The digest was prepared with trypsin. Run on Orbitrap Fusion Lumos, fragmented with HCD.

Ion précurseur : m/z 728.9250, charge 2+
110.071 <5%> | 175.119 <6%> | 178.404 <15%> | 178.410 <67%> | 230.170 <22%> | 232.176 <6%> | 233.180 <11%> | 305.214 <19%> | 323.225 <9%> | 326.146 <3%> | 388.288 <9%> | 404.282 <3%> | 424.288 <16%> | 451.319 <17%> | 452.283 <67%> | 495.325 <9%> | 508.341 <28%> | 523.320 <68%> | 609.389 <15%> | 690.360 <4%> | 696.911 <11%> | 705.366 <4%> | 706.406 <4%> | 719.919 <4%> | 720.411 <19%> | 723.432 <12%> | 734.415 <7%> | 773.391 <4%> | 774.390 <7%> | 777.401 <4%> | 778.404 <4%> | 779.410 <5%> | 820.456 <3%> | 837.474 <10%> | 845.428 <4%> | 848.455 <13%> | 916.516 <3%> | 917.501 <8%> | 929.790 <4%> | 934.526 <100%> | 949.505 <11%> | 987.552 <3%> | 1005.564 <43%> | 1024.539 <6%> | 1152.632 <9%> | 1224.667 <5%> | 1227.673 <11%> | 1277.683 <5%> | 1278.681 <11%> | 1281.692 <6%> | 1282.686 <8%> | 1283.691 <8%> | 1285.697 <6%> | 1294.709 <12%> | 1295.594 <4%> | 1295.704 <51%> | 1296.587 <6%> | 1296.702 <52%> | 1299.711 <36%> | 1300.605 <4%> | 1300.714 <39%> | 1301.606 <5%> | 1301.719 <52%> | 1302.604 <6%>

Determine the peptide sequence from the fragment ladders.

The 2+ precursor ion, m/z 728.9250, has neutral mass 1455.835 Da.

The y-ion series, read from the C-terminus, with a start of 19.018 (water plus a proton):
y1 451.319: +432.301 = K(+304.21)
y2 508.341: +57.022 = G
y3 609.389: +101.048 = T
y4 723.432: +114.043 = N
y5 837.474: +114.042 = N
y6 934.526: +97.052 = P
y7 1005.564: +71.038 = A
Spacing between the final y ion and MH+: 451.28 = F with the terminal +304.21

b ladder, read from the N-terminal end, beginning with a proton (1.007):
b1 452.283: +451.276 = F with the terminal +304.21
b2 523.320: +71.037 = A
b4 734.415: +211.095 = a gap that could be N + P
b5 848.455: +114.040 = N
b6 949.505: +101.050 = T
Remaining mass between the last b ion and MH+ - H2O: 489.33 = a gap that could be G + K(+304.21)

This spectrum was matched to (tmtpro)-FAPNNTGK(tmtpro), which has a computed mass of 1455.833 Da.

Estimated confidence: very high, 99%
Explained peaks: 305.214: tag ion, 326.146: int(PNN), 424.288: a(1), 451.319: y(1), 452.283: b(1), 495.325: a(2), 508.341: y(2), 523.320: b(2), 609.389: y(3), 706.406: y(4)-NH3, 719.919: parent-H2O++, 720.411: parent-NH3++, 723.432: y(4), 734.415: b(4), 837.474: y(5), 848.455: b(5), 916.516: y(6)-H2O, 917.501: y(6)-NH3, 934.526: y(6), 949.505: b(6), 987.552: y(7)-H2O, 1005.564: y(7)